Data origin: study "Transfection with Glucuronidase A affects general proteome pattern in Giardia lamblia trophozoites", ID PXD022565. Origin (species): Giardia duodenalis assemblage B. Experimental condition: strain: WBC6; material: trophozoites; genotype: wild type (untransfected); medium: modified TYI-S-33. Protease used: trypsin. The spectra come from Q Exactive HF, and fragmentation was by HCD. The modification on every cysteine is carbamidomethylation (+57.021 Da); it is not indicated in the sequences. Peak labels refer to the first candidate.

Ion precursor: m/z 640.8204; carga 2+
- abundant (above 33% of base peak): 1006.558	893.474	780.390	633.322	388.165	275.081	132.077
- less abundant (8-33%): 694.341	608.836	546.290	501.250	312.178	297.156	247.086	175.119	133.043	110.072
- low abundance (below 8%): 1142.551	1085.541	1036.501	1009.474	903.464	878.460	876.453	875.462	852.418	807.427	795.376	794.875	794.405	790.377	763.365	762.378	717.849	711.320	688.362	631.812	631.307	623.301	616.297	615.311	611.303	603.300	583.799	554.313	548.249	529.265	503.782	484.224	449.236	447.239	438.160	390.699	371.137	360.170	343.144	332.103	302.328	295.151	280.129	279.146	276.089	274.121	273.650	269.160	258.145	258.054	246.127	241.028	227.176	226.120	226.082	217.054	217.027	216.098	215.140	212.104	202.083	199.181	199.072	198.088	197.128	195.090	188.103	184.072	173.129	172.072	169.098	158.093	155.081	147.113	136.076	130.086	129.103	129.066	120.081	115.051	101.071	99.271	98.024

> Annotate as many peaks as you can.
175.119: y1 | 312.178: y2 | 449.236: y3 | 546.290: y4 | 633.322: y5 | 780.390: y6 | 390.699: y6^2+ | 893.474: y7 | 447.239: y7^2+ | 1006.558: y8 | 503.782: y8^2+ | 583.799: y9^2+ | 275.081: b2 | 388.165: b3 | 501.250: b4 | 158.093: y1-NH3 | 295.151: y2-NH3 | 529.265: y4-NH3 | 615.311: y5-H2O | 616.297: y5-NH3 | 762.378: y6-H2O | 763.365: y6-NH3 | 875.462: y7-H2O | 876.453: y7-NH3 | 258.054: b2-NH3 | 371.137: b3-NH3 | 484.224: b4-NH3 | 247.086: a2 | 360.170: a3 | 631.812: p-H2O^2+ | 199.181: int II-CO | 227.176: int II | 246.127: int CI-CO | 274.121: int CI | 110.072: Imm-H | 120.081: Imm-F | 133.043: Imm-C(cam)

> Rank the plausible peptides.
NCIIFSPHHR
Match confidence: very strong

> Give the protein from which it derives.
Aldehyde-alcohol dehydrogenase (QR46_0787, A0A132NYN4), residues 142 to 151.

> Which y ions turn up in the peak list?
y1, y2, y3, y4, y5, y6, y7, y8 and y9.

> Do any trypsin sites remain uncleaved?
The peptide contains none.

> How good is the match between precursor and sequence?
The calculated m/z equals 640.8195; accordingly, the error equals +1.4 ppm.